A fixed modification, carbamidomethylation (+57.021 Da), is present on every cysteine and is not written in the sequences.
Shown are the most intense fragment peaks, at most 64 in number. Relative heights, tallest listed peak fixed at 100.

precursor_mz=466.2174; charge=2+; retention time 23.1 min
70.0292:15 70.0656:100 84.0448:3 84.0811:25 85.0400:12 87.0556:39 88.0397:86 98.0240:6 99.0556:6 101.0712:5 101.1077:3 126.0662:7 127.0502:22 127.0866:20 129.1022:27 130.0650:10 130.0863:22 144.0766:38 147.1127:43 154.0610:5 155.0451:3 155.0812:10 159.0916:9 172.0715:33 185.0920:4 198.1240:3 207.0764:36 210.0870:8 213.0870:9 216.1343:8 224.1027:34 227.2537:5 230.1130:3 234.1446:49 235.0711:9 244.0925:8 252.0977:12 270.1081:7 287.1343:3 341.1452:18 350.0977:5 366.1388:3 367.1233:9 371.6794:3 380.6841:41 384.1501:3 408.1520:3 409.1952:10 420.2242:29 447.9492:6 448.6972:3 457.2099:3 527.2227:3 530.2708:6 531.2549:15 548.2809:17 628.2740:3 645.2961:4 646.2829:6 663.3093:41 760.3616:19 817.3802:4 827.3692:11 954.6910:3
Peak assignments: y1 147.1127 | y2 234.1446 | y3 420.2242 | y4 548.2809 | y5 663.3093 | y6 760.3616 | y6^2+ 380.6841 | y7 817.3802 | y7^2+ 409.1952 | b2 172.0715 | b4 384.1501 | y1-H2O 129.1022 | y1-NH3 130.0863 | y2-H2O 216.1343 | y4-H2O 530.2708 | y4-NH3 531.2549 | y5-H2O 645.2961 | y5-NH3 646.2829 | y6-H2O^2+ 371.6794 | b2-H2O 154.0610 | b2-NH3 155.0451 | b3-NH3 252.0977 | b4-H2O 366.1388 | b4-NH3 367.1233 | a1 87.0556 | a2 144.0766 | precursor-H2O^2+ 457.2099 | internal-GP-CO 127.0866 | internal-GP 155.0812 | internal-PD-CO 185.0920 | internal-PD 213.0870 | internal-DQ 244.0925 | internal-GPD 270.1081 | internal-PDQ 341.1452 | internal-PDQW 527.2227 | imm P 70.0656 | imm Q-NH3 84.0448 | imm K-NH3 84.0811 | imm D 88.0397 | imm Q 101.0712 | imm K 101.1077 | imm W 159.0916
Putative peptide: NGPDQWSK
ID confidence: 0.99
Formula: C40H58N12O14; Calculated mass: 930.4195 Da; Mass error: +0.8 ppm; Matched intensity: 79%; Measured neutral mass: 930.420 Da; Residues whose order the peaks leave open: none

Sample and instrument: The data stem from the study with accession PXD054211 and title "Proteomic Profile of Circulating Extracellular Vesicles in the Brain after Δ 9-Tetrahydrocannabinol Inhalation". The sample was sourced from Rattus norvegicus. Conditions of this sample: strain: Wistar; material: cerebrospinal fluid extracellular vesicles; extract: size-exclusion EV isolation, RIPA lysis, tryptic digest. Proteins were subjected to digestion with trypsin. Data were collected on Q Exactive HF-X.